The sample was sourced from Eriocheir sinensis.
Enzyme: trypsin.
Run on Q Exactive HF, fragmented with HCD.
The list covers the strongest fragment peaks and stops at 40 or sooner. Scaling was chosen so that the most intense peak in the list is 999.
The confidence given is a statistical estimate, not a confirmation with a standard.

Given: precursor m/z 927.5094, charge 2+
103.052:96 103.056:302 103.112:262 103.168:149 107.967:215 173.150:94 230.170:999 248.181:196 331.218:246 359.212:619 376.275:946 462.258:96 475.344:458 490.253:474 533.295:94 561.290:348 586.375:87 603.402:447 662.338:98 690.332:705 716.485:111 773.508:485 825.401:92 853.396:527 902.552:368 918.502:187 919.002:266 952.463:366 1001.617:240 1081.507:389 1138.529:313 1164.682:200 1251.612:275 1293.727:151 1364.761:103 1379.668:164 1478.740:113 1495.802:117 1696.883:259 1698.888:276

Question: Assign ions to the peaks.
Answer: 230.170 is whole tag | 331.218 is a1+ | 359.212 is b1+ | 376.275 is y1+ | 462.258 is a2+ | 475.344 is y2+ | 490.253 is b2+ | 533.295 is a3+ | 561.290 is b3+ | 586.375 is y3-NH3+ | 603.402 is y3+ | 662.338 is a4+ | 690.332 is b4+ | 716.485 is y4+ | 773.508 is y5+ | 825.401 is a5+ | 853.396 is b5+ | 902.552 is y6+ | 918.502 is precursor-H2O++ | 919.002 is precursor-NH3++ | 952.463 is b6+ | 1001.617 is y7+ | 1081.507 is b7+ | 1138.529 is b8+ | 1164.682 is y8+ | 1251.612 is b9+ | 1293.727 is y9+ | 1364.761 is y10+ | 1379.668 is b10+ | 1478.740 is b11+ | 1495.802 is y11+

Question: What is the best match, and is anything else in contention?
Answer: (tmt)-EMAEYVEGIQVK(tmt)
Estimated confidence: near certain, 99%
Runners-up: -